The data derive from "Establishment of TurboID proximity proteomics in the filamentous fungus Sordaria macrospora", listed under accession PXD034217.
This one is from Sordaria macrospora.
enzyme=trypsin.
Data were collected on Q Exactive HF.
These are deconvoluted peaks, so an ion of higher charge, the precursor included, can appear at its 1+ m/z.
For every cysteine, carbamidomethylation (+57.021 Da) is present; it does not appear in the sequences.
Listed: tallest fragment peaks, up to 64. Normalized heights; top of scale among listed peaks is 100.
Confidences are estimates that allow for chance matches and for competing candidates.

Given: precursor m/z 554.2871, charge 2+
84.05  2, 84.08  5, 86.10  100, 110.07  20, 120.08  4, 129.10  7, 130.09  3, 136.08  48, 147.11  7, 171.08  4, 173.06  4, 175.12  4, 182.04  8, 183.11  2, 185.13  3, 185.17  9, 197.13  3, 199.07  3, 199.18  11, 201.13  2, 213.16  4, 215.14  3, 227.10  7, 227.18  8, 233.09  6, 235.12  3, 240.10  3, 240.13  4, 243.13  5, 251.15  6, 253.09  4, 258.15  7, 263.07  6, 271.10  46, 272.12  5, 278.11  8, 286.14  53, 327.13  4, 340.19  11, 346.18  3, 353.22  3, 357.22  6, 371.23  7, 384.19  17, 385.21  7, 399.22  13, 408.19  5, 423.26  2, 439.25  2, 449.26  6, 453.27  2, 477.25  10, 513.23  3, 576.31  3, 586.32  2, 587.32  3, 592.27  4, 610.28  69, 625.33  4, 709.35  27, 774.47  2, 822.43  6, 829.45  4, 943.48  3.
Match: GDIIVPELHD
Probability correct: 0.99
Lower-ranked matches: none found
Modifications: none; Molecular formula: C49H78N12O17; Monoisotopic mass: 1106.5608 Da; Mass error: -1.0 ppm; Share of listed intensity explained: 71%; Bonds covered: 7 of 9; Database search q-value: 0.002; Protein match: Pyruvate carboxylase (SMACR_05967, A0A8S8ZUM7); Protein's organism: Sordaria macrospora; Cleavage: one end was not made by the enzyme
Fragment annotation: 86.10: Imm-L/I, 610.28: y5, 286.14: b3, 271.10: y2, 709.35: y6, 110.07: Imm-H, 384.19: y3, 399.22: b4, 340.19: PEL internal, 199.18: II-CO internal, 477.25: PELH internal, 185.17: IV-CO internal, 227.18: II internal, 258.15: a3, 227.10: PE internal, 371.23: a4, 251.15: LH internal, 822.43: y7, 243.13: EL internal, 253.09: y2-H2O, 173.06: b2, 213.16: IV internal, 592.27: y5-H2O, 513.23: y4, 197.13: VP internal, 215.14: EL-CO internal, 346.18: y6-H2O++, 439.25: IVPE internal, 84.05: Imm-E-H2O